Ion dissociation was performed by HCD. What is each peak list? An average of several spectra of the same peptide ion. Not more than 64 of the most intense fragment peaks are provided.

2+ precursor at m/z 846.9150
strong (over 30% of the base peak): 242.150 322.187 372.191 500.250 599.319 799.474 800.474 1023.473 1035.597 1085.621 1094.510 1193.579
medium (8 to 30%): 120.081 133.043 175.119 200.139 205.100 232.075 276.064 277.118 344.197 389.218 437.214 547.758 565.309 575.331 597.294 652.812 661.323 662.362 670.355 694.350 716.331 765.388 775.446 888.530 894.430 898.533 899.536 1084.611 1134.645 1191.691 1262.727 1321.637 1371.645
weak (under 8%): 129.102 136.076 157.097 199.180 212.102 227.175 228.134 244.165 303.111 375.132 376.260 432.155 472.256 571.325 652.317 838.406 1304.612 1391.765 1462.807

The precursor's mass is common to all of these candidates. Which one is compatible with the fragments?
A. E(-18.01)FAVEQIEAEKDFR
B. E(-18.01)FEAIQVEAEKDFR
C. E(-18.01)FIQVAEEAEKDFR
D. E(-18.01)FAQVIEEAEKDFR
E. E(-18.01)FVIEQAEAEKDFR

Best fit: C
Matched b and y ions: 8 for A, 8 for B, 19 for C, 10 for D and 8 for E.

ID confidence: 99%
Assigned peaks:
120.081: immonium F
175.119: y1
200.139: QV-CO internal
228.134: QV internal
242.150: IQ internal
322.187: y2
344.197: a3
372.191: b3
389.218: FIQ internal
437.214: y3
472.256: a4
500.250: b4
547.758: y9^2
565.309: y4
571.325: a5
597.294: y10^2
599.319: b5
652.317: y11-H2O^2
652.812: y11-NH3^2
661.323: y11^2
670.355: b6
694.350: y5
765.388: y6
838.406: p-NH3^2
894.430: y7
1023.473: y8
1094.510: y9
1193.579: y10
1304.612: y11-NH3
1321.637: y11
1371.645: b12